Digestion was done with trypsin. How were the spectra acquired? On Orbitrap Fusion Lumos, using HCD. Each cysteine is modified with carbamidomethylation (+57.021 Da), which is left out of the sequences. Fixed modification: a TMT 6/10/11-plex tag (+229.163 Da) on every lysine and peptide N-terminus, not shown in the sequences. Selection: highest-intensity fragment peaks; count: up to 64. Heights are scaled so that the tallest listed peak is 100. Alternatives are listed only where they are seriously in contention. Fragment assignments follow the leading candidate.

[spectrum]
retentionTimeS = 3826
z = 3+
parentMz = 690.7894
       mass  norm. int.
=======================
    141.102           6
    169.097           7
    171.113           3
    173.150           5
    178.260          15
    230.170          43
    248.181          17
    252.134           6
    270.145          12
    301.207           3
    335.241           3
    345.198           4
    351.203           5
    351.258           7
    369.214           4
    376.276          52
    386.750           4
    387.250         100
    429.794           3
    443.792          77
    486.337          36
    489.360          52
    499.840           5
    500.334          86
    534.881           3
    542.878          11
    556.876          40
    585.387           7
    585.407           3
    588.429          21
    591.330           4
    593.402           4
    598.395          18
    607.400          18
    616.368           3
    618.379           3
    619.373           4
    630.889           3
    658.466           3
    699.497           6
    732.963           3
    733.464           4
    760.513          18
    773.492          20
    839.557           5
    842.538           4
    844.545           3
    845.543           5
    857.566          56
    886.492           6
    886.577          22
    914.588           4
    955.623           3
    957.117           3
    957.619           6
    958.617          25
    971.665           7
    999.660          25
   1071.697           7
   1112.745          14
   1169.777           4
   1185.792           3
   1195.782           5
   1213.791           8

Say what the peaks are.
376.28 y1; 489.36 y2; 588.43 y3; 760.51 y5; 857.57 y6; 958.62 y7; 1071.70 y8; 301.21 b1; 658.47 b2; 773.49 b3; 387.25 b3^2+; 886.58 b4; 443.79 b4^2+; 999.66 b5; 500.33 b5^2+; 1112.75 b6; 556.88 b6^2+; 1213.79 b7; 607.40 b7^2+; 839.56 y6-18; 1195.78 b7-18; 598.40 b7-18^2+; 732.96 b10-18^2+; 971.67 a5; 1185.79 a7; 141.10 int. PA-28; 169.10 int. PA; 252.13 int. TPA-18; 270.15 int. TPA; 369.21 int. PATV; 230.17 tag ion; 733.46 b10-18^2+ isotope

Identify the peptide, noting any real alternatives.
- AKDLIITPATVLK, probability 99%

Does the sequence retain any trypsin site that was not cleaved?
1, namely after K2.

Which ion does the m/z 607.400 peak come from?
The peak at m/z 607.400 is the ion b7^2+, which here means the first 7 residues (AKDLIIT), charge 2+.